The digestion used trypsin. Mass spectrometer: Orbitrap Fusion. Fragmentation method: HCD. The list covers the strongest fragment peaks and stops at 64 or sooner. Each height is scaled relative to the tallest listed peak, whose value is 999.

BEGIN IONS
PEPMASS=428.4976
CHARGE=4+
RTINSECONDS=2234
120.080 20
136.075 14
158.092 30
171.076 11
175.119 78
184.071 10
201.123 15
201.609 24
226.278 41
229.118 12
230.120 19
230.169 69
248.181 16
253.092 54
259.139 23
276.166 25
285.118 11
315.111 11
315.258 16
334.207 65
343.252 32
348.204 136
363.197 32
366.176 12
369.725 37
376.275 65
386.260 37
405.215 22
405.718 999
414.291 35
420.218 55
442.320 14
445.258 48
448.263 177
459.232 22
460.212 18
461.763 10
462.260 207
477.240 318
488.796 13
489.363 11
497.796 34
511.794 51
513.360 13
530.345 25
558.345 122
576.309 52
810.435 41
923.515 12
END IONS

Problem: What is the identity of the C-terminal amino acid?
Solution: Arginine (R)

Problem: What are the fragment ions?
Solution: 405.718 -> b5^2; 477.240 -> y5; 462.260 -> b6^2; 348.204 -> b4^2; 558.345 -> b3; 175.119 -> y1; 230.169 -> whole tag; 420.218 -> y4; 253.092 -> int. HD; 576.309 -> y6; 511.794 -> b7^2; 445.258 -> b2; 810.435 -> b5; 363.197 -> y3; 158.092 -> y1-NH3; 276.166 -> y2; 530.345 -> a3; 201.609 -> y4-H2O^2; 259.139 -> y2-NH3; 459.232 -> y5-H2O; 230.120 -> y5-H2O^2; 460.212 -> y5-NH3; 201.123 -> int. DI-CO; 229.118 -> int. DI; 366.176 -> int. IHD; 923.515 -> b6

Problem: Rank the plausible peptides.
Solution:
* [TMT6plex]-SQIHDIVLVGGSTR (near certain)

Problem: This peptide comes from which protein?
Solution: Heat shock cognate 71 kDa protein (HSPA8, P11142), residues 329 to 342.

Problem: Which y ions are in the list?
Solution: y1, y2, y3, y4, y5 and y6.

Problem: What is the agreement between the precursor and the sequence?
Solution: The calculated m/z equals 428.4980; accordingly, the error equals -0.8 ppm.

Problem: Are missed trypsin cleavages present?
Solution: None present.